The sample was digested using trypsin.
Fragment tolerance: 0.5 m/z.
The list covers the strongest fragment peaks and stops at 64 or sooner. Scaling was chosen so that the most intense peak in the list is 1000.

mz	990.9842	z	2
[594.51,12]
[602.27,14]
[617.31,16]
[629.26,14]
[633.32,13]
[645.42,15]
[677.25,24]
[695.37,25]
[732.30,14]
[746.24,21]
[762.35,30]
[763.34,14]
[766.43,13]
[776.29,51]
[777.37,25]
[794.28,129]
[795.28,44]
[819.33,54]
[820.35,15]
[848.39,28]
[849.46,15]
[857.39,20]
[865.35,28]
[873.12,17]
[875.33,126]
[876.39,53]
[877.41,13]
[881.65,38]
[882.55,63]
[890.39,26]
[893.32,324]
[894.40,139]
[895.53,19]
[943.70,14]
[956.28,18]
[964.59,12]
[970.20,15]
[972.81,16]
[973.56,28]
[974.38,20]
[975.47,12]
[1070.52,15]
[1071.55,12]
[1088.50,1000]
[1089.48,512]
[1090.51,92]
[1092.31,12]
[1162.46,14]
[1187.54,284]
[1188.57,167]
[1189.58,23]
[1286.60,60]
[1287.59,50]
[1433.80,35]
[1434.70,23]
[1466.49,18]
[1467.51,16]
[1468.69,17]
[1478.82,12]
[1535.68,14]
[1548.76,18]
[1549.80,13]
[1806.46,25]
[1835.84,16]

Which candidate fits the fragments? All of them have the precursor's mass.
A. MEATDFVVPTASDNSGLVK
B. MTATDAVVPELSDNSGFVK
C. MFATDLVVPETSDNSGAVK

A. For the b and y ions, the match counts are 15 for A, 3 for B and 4 for C.

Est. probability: 99%
Peaks accounted for: 617.31 is y6, 732.30 is y7, 819.33 is y8, 890.39 is y9, 1088.50 is y11, 1187.54 is y12, 1286.60 is y13, 1433.80 is y14, 695.37 is b6, 794.28 is b7, 893.32 is b8, 1162.46 is b11, 973.56 is y10-H2O, 677.25 is b6-H2O, 776.29 is b7-H2O, 875.33 is b8-H2O, 865.35 is a8, 777.37 is b7-H2O+i, 795.28 is b7+i, 820.35 is y8+i, 876.39 is b8-H2O+i, 894.40 is b8+i, 1089.48 is y11+i, 1188.57 is y12+i, 1287.59 is y13+i, 1434.70 is y14+i